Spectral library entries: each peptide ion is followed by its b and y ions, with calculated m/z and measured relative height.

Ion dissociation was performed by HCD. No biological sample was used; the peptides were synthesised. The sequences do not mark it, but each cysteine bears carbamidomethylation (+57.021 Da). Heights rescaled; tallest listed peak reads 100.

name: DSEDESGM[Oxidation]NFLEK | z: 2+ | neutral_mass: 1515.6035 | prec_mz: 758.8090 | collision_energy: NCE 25
peak_mz,relative abundance,label
147.113,53,y1
203.066,31,b2
276.155,35,y2
332.109,25,b3
389.239,35,y3
447.136,40,b4
536.308,12,y4
576.178,36,b5
650.351,24,y5
657.780,17,y11(2+)
797.386,18,y6
854.408,95,y7
941.440,100,y8
1070.482,44,y9
1185.509,45,y10

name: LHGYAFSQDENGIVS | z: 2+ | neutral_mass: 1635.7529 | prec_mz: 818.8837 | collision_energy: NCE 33
peak_mz,relative abundance,label
106.050,2,y1
205.118,55,y2
251.150,66,b2
308.172,22,b3
388.690,2,b7(2+)
471.235,19,b4
510.233,11,b9(2+)
542.272,41,b5
574.754,7,b10(2+)
631.775,5,b11(2+)
660.286,80,b12(2+)
689.341,62,b6
776.373,21,b7
904.431,20,b8
1019.458,28,b9
1148.501,25,b10
1262.544,9,b11
1319.565,100,b12
1432.649,17,b13

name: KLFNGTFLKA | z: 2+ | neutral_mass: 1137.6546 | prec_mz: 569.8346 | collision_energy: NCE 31
peak_mz,relative abundance,label
218.150,84,y2
242.186,41,b2
331.234,11,y3
389.255,17,b3
478.302,12,y4
636.372,12,y6
661.367,23,b6
750.414,20,y7
808.435,67,b7
897.483,73,y8
921.519,100,b8
1010.567,48,y9

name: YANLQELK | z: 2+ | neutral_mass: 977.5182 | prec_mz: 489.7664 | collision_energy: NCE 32
peak_mz,relative abundance,label
147.113,100,y1
235.108,59,b2
260.197,27,y2
349.151,9,b3
389.239,14,y3
517.298,14,y4
630.382,23,y5
744.425,92,y6
815.462,66,y7

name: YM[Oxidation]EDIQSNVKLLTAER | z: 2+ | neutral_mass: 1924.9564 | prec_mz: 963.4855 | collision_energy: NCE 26
peak_mz,relative abundance,label
175.119,47,y1
311.106,38,b2
375.199,40,y3
440.149,14,b3
476.246,64,y4
555.176,52,b4
589.330,62,y5
668.260,19,b5
686.401,66,y12(2+)
702.414,61,y6
743.915,18,y13(2+)
796.318,15,b6
808.436,56,y14(2+)
830.509,50,y7
881.954,15,y15(2+)
1043.621,17,y9
1096.462,18,b9
1130.653,80,y10
1258.711,100,y11
1337.641,18,b11
1371.795,18,y12
1450.725,15,b12
1486.822,15,y13

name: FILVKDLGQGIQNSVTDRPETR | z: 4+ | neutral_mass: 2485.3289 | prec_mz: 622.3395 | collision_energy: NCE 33
peak_mz,relative abundance,label
175.119,19,y1
261.160,52,b2
276.167,30,y2
329.685,14,y5(2+)
374.244,9,b3
387.199,6,y6(2+)
437.723,7,y7(2+)
487.257,9,y8(2+)
502.262,17,y4
530.773,16,y9(2+)
536.313,7,b10(2+)
587.794,51,y10(2+)
651.823,100,y11(2+)
658.363,21,y5
672.015,81,y18(3+)
705.038,20,y19(3+)
708.365,16,y12(2+)
736.876,71,y13(2+)
737.730,13,b20(3+)
742.733,53,y20(3+)
780.427,13,y21(3+)
800.906,19,y14(2+)
829.416,45,y15(2+)
885.958,27,y16(2+)
943.472,50,y17(2+)
1007.519,22,y18(2+)
1071.620,12,b10

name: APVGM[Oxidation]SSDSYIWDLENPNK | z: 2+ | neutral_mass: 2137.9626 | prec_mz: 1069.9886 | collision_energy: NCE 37
peak_mz,relative abundance,label
147.113,9,y1
169.097,66,b2
261.156,27,y2
268.166,8,b3
325.187,22,b4
358.208,100,y3
472.251,41,y4
559.254,2,b6
601.294,16,y5
714.378,23,y6
761.313,9,b8
829.405,21,y7
848.345,3,b9
1011.409,10,b10
1015.484,30,y8
1124.493,10,b11
1128.568,11,y9
1291.632,6,y10
1378.664,7,y11
1425.599,3,b13
1493.691,5,y12
1580.723,3,y13
1667.755,2,y14

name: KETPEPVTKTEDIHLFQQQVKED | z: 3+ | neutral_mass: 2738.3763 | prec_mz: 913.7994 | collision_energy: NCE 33
peak_mz,relative abundance,label
134.045,6,y1
258.145,41,b2
359.193,60,b3
391.182,100,y3
490.251,25,y4
585.288,28,b5
636.323,22,y10(2+)
678.338,9,b12(2+)
746.368,9,y6
781.409,12,b7
803.410,35,b14(2+)
859.952,40,b15(2+)
874.427,13,y7
882.457,15,b8
933.486,20,b16(2+)
997.515,25,b17(2+)
1021.495,49,y8
1061.544,22,b18(2+)
1078.055,44,y18(2+)
1125.574,37,b19(2+)
1134.579,27,y9
1175.108,17,b20(2+)
1191.103,20,y20(2+)
1241.627,13,y21(2+)
1271.638,13,y10

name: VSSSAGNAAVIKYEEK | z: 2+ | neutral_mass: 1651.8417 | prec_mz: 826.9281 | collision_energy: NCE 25
peak_mz,relative abundance,label
147.113,10,y1
276.155,42,y2
361.172,5,b4
405.198,6,y3
432.209,13,b5
568.261,40,y4
603.273,6,b7
611.327,10,y11(2+)
674.310,18,b8
690.362,27,y13(2+)
696.356,52,y5
733.878,100,y14(2+)
745.348,11,b9
753.875,7,b15(2+)
777.394,53,y15(2+)
809.440,88,y6
844.416,19,b10
908.509,22,y7
957.500,9,b11
979.546,43,y8
1050.583,29,y9
1164.626,15,y10
1221.647,54,y11
1292.684,10,y12
1377.701,31,b14
1379.717,8,y13

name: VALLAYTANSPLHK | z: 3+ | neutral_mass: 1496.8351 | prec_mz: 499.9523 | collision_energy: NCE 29
peak_mz,relative abundance,label
147.113,28,y1
171.113,100,b2
284.172,12,y2
284.197,42,b3
348.195,7,y6(2+)
383.714,7,y7(2+)
397.281,7,b4
434.238,24,y8(2+)
494.309,30,y4
515.769,52,y9(2+)
551.288,94,y10(2+)
581.341,24,y5
607.830,66,y11(2+)
631.381,6,b6
664.372,65,y12(2+)
695.383,55,y6
699.891,38,y13(2+)
766.421,46,y7
867.468,58,y8
1030.532,33,y9
1101.569,29,y10

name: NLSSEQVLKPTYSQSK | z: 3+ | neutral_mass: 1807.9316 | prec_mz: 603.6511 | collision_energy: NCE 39
peak_mz,relative abundance,label
147.113,37,y1
228.134,28,b2
234.145,22,y2
357.177,5,y6(2+)
362.203,6,y3
405.703,4,y7(2+)
449.235,16,y4
469.751,5,y8(2+)
531.241,14,b5
612.299,17,y5
639.856,4,y11(2+)
713.346,10,y6
747.894,4,y13(2+)
791.410,10,y14(2+)
810.399,100,y7
938.494,27,y8
1051.578,30,y9
1150.647,6,y10